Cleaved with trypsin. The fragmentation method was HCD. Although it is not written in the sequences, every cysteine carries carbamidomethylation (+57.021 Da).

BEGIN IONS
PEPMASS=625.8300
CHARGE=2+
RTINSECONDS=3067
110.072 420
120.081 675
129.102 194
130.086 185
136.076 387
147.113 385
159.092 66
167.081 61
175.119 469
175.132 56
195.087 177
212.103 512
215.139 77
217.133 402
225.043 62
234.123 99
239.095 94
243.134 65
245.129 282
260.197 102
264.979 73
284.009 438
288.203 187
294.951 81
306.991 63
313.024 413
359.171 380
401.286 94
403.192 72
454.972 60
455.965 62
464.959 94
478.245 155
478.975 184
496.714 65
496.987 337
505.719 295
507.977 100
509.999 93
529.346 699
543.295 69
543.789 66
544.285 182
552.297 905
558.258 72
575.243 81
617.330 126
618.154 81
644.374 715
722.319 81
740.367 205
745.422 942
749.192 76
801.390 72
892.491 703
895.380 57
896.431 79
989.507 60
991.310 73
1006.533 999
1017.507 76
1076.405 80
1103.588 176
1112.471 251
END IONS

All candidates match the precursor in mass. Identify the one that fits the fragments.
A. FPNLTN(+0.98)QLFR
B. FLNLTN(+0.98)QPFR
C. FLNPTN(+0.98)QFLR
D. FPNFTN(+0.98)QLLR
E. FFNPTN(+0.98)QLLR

Choice D (FPNFTN(+0.98)QLLR).

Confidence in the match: confident
Interpreted peaks: {"y8": 1006.533, "y6": 745.422, "y9^2+": 552.297, "y5": 644.374, "y7": 892.491, "y4": 529.346, "immonium F": 120.081, "internal PN": 212.103, "y1": 175.119, "a2": 217.133, "b3": 359.171, "b2": 245.129, "y2": 288.203, "y9": 1103.588, "y3": 401.286, "b6": 722.319, "internal PNFTN(+0.98)": 575.243, "y9-H2O^2+": 543.295, "y9-NH3^2+": 543.789, "y8-NH3": 989.507}